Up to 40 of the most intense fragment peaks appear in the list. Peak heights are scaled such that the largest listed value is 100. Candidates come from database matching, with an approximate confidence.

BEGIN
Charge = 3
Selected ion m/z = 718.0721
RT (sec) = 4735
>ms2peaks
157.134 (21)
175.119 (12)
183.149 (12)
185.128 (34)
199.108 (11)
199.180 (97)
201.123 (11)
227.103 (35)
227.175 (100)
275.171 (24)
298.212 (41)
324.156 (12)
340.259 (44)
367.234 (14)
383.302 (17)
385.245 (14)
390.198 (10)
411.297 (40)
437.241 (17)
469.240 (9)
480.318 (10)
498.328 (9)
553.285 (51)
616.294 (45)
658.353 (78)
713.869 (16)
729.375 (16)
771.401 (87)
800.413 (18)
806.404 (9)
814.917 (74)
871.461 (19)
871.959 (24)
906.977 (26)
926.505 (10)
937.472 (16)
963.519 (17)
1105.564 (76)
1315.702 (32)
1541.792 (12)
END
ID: LILALSPEPLPAHALPEDGAK
Chance of being right: 99%
Competing matches: none close
Modified residues: none
Precursor mass error: +0.2 ppm
Explained intensity: 94%
Bonds covered: 13 of 20
Organism: Paracoccus denitrificans
Stretches of unproven order: P7-E8, P9-L10, P11-A12, P16-E17, G19-K21
Fragment matches:
157.134  internal LA-CO
185.128  internal LA
199.108  internal PE-CO
199.180  a2
201.123  y2-NH3
227.103  internal PE
227.175  b2
275.171  y3
298.212  internal ILA
324.156  internal PEP
340.259  b3
383.302  a4
385.245  internal LALS
390.198  y4
411.297  b4
437.241  internal PEPL
469.240  y9(2+)
553.285  y11(2+)
616.294  y6
658.353  y13(2+)
713.869  y14-H2O(2+)
729.375  y7
771.401  y15(2+)
800.413  y8
806.404  y16-NH3(2+)
814.917  y16(2+)
871.461  y17(2+)
871.959  y17(2+) 13C
906.977  y18(2+)
937.472  y9
963.519  y19(2+)
1105.564  y11
1315.702  y13
1541.792  y15

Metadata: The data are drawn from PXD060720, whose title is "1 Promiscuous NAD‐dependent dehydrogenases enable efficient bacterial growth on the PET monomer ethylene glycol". Derived from Paracoccus denitrificans SD1. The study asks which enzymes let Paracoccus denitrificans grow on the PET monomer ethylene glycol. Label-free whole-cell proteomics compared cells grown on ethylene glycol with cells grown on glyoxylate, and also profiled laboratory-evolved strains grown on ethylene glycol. Conditions of this sample: material: cells. The proteins underwent trypsin digestion. Instrument: Orbitrap Exploris 480, HCD.